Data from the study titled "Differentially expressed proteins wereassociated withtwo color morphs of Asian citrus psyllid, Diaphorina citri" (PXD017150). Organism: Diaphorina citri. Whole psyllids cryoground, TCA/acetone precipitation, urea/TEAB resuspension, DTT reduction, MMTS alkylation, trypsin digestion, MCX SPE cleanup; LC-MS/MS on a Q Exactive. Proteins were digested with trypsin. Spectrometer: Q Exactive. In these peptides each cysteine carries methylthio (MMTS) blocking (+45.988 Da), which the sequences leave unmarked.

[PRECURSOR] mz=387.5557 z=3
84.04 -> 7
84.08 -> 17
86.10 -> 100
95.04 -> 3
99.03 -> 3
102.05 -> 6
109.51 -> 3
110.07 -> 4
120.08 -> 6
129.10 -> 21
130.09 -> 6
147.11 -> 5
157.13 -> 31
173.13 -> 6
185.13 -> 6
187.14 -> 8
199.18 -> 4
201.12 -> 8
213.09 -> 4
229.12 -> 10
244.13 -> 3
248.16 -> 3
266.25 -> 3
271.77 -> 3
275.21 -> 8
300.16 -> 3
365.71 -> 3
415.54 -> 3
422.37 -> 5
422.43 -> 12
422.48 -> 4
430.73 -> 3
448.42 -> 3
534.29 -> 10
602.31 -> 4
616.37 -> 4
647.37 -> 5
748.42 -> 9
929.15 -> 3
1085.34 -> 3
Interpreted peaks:
y1 +K	147.11
y2 +K	275.21
y5 +SGD	534.29
y6 +L	647.37
y7 +T	748.42
b2 +AL	185.13
y1-H2O	129.10
y1-NH3	130.09
a2	157.13
internal-LS-CO	173.13
internal-LS	201.12
internal-VE	229.12
internal-DK	244.13
immonium E-H2O	84.04
immonium K-NH3	84.08
immonium L/I	86.10
immonium E	102.05
Ranking:
#1 ALVETLSGDKK (99%)
Modified residues: none
Formula: C50H89N13O18
Theoretical neutral mass: 1159.6449 Da
Share of listed intensity explained: 73%
Backbone bonds with an ion: 6 of 10